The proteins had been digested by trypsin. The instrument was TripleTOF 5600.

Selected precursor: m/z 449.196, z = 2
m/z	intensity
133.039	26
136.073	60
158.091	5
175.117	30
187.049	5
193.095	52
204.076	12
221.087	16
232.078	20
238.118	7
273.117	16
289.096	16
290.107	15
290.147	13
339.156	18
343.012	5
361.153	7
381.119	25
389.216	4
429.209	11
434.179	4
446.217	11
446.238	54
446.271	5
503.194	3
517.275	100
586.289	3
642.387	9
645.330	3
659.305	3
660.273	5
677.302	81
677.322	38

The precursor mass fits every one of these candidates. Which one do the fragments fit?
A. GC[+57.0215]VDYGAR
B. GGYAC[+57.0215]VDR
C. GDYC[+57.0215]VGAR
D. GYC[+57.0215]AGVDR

D
A count of matched b and y ions gives 1 for A, 3 for B, 1 for C and 8 for D.

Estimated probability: 99%
Fragment annotation: 136.073 (immonium Y), 158.091 (y1-NH3), 175.117 (y1), 193.095 (a2), 232.078 (C[+57.0215]A internal), 273.117 (y2-NH3), 289.096 (C[+57.0215]AG internal), 290.147 (y2), 339.156 (y6++), 381.119 (b3), 389.216 (y3), 429.209 (y4-NH3), 446.238 (y4), 517.275 (y5), 659.305 (y6-H2O), 660.273 (y6-NH3), 677.302 (y6)